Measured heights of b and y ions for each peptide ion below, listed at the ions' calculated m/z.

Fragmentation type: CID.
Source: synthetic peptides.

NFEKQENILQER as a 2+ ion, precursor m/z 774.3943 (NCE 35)
mz 262.119 i 9 annotation b2
mz 304.162 i 9 annotation y2
mz 391.161 i 19 annotation b3
mz 432.220 i 20 annotation y3
mz 445.704 i 1 annotation b7++
mz 451.241 i 1 annotation y7++
mz 502.246 i 3 annotation b8++
mz 515.270 i 2 annotation y8++
mz 519.256 i 3 annotation b4
mz 545.304 i 38 annotation y4
mz 558.788 i 1 annotation b9++
mz 579.317 i 35 annotation y9++
mz 643.839 i 26 annotation y10++
mz 647.315 i 14 annotation b5
mz 658.388 i 13 annotation y5
mz 687.338 i 1 annotation b11++
mz 717.373 i 20 annotation y11++
mz 772.431 i 1 annotation y6
mz 776.357 i 1 annotation b6
mz 890.400 i 4 annotation b7
mz 901.474 i 58 annotation y7
mz 1003.484 i 9 annotation b8
mz 1029.532 i 100 annotation y8
mz 1116.568 i 8 annotation b9
mz 1157.627 i 30 annotation y9
mz 1244.627 i 4 annotation b10
mz 1286.670 i 12 annotation y10
mz 1373.670 i 6 annotation b11
mz 1433.738 i 1 annotation y11

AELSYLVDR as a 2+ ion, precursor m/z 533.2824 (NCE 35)
mz 175.119 i 4 annotation y1
mz 201.087 i 45 annotation b2
mz 290.146 i 25 annotation y2
mz 314.171 i 24 annotation b3
mz 333.184 i 1 annotation y5++
mz 376.701 i 1 annotation y6++
mz 389.214 i 43 annotation y3
mz 401.203 i 21 annotation b4
mz 433.243 i 30 annotation y7++
mz 497.764 i 4 annotation y8++
mz 502.298 i 54 annotation y4
mz 564.266 i 16 annotation b5
mz 665.362 i 51 annotation y5
mz 677.350 i 22 annotation b6
mz 752.394 i 87 annotation y6
mz 776.419 i 16 annotation b7
mz 865.478 i 100 annotation y7
mz 891.446 i 4 annotation b8
mz 994.520 i 1 annotation y8

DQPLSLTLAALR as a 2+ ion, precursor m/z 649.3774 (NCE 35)
mz 244.093 i 17 annotation b2
mz 288.203 i 4 annotation y2
mz 341.146 i 2 annotation b3
mz 359.240 i 10 annotation y3
mz 379.250 i 1 annotation y7++
mz 422.766 i 1 annotation y8++
mz 430.277 i 12 annotation y4
mz 454.230 i 5 annotation b4
mz 479.308 i 1 annotation y9++
mz 527.835 i 100 annotation y10++
mz 541.262 i 4 annotation b5
mz 543.361 i 7 annotation y5
mz 591.864 i 2 annotation y11++
mz 644.409 i 8 annotation y6
mz 654.346 i 1 annotation b6
mz 755.393 i 3 annotation b7
mz 757.493 i 10 annotation y7
mz 844.525 i 18 annotation y8
mz 868.477 i 4 annotation b8
mz 939.515 i 15 annotation b9
mz 957.609 i 3 annotation y9
mz 1010.552 i 4 annotation b10
mz 1054.662 i 62 annotation y10
mz 1123.636 i 2 annotation b11

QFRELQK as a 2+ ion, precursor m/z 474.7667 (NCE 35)
mz 147.113 i 31 annotation y1
mz 259.153 i 19 annotation y4++
mz 275.171 i 47 annotation y2
mz 276.134 i 22 annotation b2
mz 281.143 i 5 annotation b4++
mz 337.203 i 13 annotation y5++
mz 337.685 i 13 annotation b5++
mz 388.255 i 9 annotation y3
mz 410.737 i 13 annotation y6++
mz 432.235 i 32 annotation b3
mz 517.298 i 8 annotation y4
mz 561.278 i 25 annotation b4
mz 673.399 i 100 annotation y5
mz 674.362 i 43 annotation b5
mz 802.421 i 43 annotation b6
mz 820.468 i 37 annotation y6

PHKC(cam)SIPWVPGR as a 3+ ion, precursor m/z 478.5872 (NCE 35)
mz 165.100 i 1 annotation y3++
mz 175.119 i 3 annotation y1
mz 214.634 i 1 annotation y4++
mz 232.140 i 1 annotation y2
mz 235.119 i 7 annotation b2
mz 262.126 i 1 annotation b4++
mz 305.642 i 1 annotation b5++
mz 307.674 i 1 annotation y5++
mz 329.193 i 27 annotation y3
mz 356.200 i 100 annotation y6++
mz 362.184 i 28 annotation b6++
mz 363.214 i 3 annotation b3
mz 410.710 i 7 annotation b7++
mz 412.742 i 3 annotation y7++
mz 428.262 i 19 annotation y4
mz 456.259 i 5 annotation y8++
mz 503.750 i 7 annotation b8++
mz 523.245 i 6 annotation b4
mz 536.274 i 2 annotation y9++
mz 553.284 i 17 annotation b9++
mz 600.321 i 18 annotation y10++
mz 601.811 i 4 annotation b10++
mz 610.277 i 4 annotation b5
mz 614.341 i 13 annotation y5
mz 630.321 i 5 annotation b11++
mz 668.851 i 6 annotation y11++
mz 711.394 i 37 annotation y6
mz 723.361 i 30 annotation b6
mz 820.413 i 1 annotation b7
mz 824.478 i 1 annotation y7
mz 911.510 i 1 annotation y8
mz 1006.493 i 1 annotation b8
mz 1071.540 i 1 annotation y9
mz 1105.561 i 1 annotation b9

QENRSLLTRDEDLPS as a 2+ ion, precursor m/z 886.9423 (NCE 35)
mz 258.108 i 1 annotation b2
mz 316.187 i 1 annotation y3
mz 372.151 i 1 annotation b3
mz 416.196 i 1 annotation y7++
mz 421.230 i 1 annotation b7++
mz 431.214 i 1 annotation y4
mz 523.262 i 1 annotation y9++
mz 528.253 i 2 annotation b4
mz 549.804 i 5 annotation b9++
mz 560.256 i 1 annotation y5
mz 607.318 i 29 annotation b10++
mz 615.284 i 1 annotation b5
mz 623.320 i 1 annotation y11++
mz 671.839 i 11 annotation b11++
mz 675.283 i 1 annotation y6
mz 701.370 i 1 annotation y12++
mz 728.369 i 2 annotation b6
mz 729.353 i 100 annotation b12++
mz 758.392 i 28 annotation y13++
mz 785.895 i 17 annotation b13++
mz 822.913 i 1 annotation y14++
mz 831.384 i 2 annotation y7
mz 834.421 i 5 annotation b14++
mz 841.453 i 3 annotation b7
mz 932.432 i 2 annotation y8
mz 942.500 i 1 annotation b8
mz 1045.516 i 1 annotation y9
mz 1098.601 i 1 annotation b9
mz 1158.600 i 1 annotation y10
mz 1213.628 i 1 annotation b10
mz 1245.632 i 3 annotation y11
mz 1342.671 i 1 annotation b11
mz 1401.733 i 1 annotation y12
mz 1457.698 i 1 annotation b12

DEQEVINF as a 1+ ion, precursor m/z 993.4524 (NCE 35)
mz 280.129 i 1 annotation y2
mz 373.135 i 3 annotation b3
mz 393.213 i 1 annotation y3
mz 492.282 i 2 annotation y4
mz 502.178 i 16 annotation b4
mz 601.246 i 78 annotation b5
mz 621.324 i 1 annotation y5
mz 714.330 i 100 annotation b6
mz 749.383 i 4 annotation y6
mz 828.373 i 40 annotation b7
mz 878.425 i 1 annotation y7

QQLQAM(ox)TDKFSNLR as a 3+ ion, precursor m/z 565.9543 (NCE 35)
mz 175.119 i 2 annotation y1
mz 201.627 i 1 annotation y3++
mz 245.143 i 2 annotation y4++
mz 257.124 i 3 annotation b2
mz 288.203 i 2 annotation y2
mz 318.677 i 2 annotation y5++
mz 370.208 i 8 annotation b3
mz 382.724 i 21 annotation y6++
mz 402.246 i 9 annotation y3
mz 440.238 i 6 annotation y7++
mz 489.278 i 23 annotation y4
mz 490.762 i 25 annotation y8++
mz 530.758 i 5 annotation b9++
mz 564.279 i 1 annotation y9++
mz 569.304 i 1 annotation b5
mz 599.798 i 100 annotation y10++
mz 604.292 i 1 annotation b10++
mz 636.346 i 23 annotation y5
mz 647.808 i 2 annotation b11++
mz 663.827 i 83 annotation y11++
mz 704.830 i 1 annotation b12++
mz 716.340 i 2 annotation b6
mz 720.369 i 78 annotation y12++
mz 761.372 i 3 annotation b13++
mz 764.441 i 5 annotation y6
mz 784.398 i 3 annotation y13++
mz 817.387 i 1 annotation b7
mz 879.468 i 2 annotation y7
mz 932.414 i 1 annotation b8
mz 980.516 i 1 annotation y8
mz 1198.589 i 1 annotation y10